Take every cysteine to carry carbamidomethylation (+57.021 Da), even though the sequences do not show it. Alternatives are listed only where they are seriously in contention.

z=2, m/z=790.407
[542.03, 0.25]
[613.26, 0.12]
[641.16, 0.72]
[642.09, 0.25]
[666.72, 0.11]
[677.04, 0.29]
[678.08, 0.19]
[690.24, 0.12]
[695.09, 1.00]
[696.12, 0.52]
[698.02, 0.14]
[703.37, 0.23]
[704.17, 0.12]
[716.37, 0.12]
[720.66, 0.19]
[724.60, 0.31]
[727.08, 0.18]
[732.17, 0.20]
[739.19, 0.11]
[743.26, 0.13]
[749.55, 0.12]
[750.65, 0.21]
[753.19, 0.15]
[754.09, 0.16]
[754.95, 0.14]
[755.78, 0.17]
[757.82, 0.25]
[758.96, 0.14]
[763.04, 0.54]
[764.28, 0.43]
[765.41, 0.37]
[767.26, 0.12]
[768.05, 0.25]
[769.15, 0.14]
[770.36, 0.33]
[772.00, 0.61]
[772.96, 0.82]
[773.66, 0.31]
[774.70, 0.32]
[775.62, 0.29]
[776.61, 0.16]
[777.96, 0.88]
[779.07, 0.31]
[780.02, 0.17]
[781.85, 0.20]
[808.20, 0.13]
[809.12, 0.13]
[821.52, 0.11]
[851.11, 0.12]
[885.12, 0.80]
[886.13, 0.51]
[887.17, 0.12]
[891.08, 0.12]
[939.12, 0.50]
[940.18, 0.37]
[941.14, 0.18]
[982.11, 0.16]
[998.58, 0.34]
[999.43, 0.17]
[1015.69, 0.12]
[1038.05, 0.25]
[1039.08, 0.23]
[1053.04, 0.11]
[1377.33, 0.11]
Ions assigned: nothing assigned
Call: no confident match
Neutral mass: 1578.799 Da

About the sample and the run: Proteolytic enzyme: trypsin. Fragmentation = CID. MS2 resolution: low (0.5 m/z tolerance).